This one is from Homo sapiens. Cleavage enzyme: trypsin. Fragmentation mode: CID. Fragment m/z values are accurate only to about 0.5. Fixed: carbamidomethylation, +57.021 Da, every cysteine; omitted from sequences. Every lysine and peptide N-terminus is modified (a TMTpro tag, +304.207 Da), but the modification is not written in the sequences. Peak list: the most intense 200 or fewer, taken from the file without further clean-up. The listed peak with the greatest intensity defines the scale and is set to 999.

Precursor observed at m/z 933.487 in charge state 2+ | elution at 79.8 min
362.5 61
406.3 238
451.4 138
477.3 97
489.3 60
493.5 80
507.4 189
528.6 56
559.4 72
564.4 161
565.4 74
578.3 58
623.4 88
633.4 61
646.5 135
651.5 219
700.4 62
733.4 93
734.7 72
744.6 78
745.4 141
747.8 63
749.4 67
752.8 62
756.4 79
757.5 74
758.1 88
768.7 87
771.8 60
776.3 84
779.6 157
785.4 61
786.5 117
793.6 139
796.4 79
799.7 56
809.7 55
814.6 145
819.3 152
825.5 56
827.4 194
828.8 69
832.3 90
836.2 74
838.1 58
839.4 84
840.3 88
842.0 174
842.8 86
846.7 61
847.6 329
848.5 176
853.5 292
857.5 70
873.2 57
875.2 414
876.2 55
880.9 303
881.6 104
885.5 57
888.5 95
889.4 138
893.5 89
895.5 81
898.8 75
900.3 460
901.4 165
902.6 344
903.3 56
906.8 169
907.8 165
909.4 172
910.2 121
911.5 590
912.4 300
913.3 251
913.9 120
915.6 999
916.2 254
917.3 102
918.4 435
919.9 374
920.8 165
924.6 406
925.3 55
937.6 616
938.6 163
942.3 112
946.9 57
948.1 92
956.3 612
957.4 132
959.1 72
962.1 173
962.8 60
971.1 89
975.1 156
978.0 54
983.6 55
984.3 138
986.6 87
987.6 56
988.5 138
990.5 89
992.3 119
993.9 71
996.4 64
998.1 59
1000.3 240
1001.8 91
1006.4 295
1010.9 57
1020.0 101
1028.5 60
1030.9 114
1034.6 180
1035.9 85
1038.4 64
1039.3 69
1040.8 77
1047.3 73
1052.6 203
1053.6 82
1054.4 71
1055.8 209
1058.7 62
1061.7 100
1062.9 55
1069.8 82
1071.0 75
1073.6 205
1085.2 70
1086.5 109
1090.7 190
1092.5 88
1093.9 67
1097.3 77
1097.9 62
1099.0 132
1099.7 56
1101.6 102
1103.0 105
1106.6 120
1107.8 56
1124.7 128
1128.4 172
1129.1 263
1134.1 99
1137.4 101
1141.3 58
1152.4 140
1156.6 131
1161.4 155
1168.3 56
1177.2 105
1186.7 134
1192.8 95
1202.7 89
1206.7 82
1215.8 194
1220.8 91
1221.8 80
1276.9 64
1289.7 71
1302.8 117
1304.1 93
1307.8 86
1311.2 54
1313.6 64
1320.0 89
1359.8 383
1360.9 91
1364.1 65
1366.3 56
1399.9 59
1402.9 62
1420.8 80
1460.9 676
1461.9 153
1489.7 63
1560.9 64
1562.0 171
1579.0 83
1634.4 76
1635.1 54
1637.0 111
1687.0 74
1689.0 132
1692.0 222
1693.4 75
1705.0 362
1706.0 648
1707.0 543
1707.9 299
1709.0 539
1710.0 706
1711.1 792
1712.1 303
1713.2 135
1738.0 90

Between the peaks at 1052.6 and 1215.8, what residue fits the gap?
Subtraction gives 163.2, which matches the residue mass of tyrosine (Y) (163.1).

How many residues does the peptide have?
A total of 15 residues.

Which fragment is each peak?
559.4 is y5; 646.5 is y6; 793.6 is y7; 880.9 is y8; 937.6 is y9; 1052.6 is y10; 1215.8 is y11; 1302.8 is y12; 1359.8 is y13; 1460.9 is y14; 406.3 is b1; 507.4 is b2; 564.4 is b3; 651.5 is b4; 814.6 is b5; 986.6 is b7; 1073.6 is b8; 1220.8 is b9; 1307.8 is b10; 1420.8 is b11; 1579.0 is b13; 1692.0 is b14; 633.4 is b4-H2O; 796.4 is b5-H2O; 911.5 is b6-H2O; 1202.7 is b9-H2O; 1289.7 is b10-H2O; 1402.9 is b11-H2O; 1560.9 is b13-H2O; 924.6 is prec-H2O 2+; 565.4 is b3 13C; 912.4 is b6-H2O 13C; 938.6 is y9 13C; 987.6 is b7 13C; 1053.6 is y10 13C; 1221.8 is b9 13C; 1360.9 is y13 13C; 1461.9 is y14 13C

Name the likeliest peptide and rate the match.
1) TTGSYDGSFSLSALR | 0.99

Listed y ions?
y5, y6, y7, y8, y9, y10, y11, y12, y13 and y14.

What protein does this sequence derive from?
ATR-interacting protein (ATRIP, Q8WXE1), residues 362 to 376.

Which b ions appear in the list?
b1, b2, b3, b4, b5, b7, b8, b9, b10, b11, b13 and b14.

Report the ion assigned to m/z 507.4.
That peak, m/z 507.4, is b2: the first 2 residues (TT), charge 1+.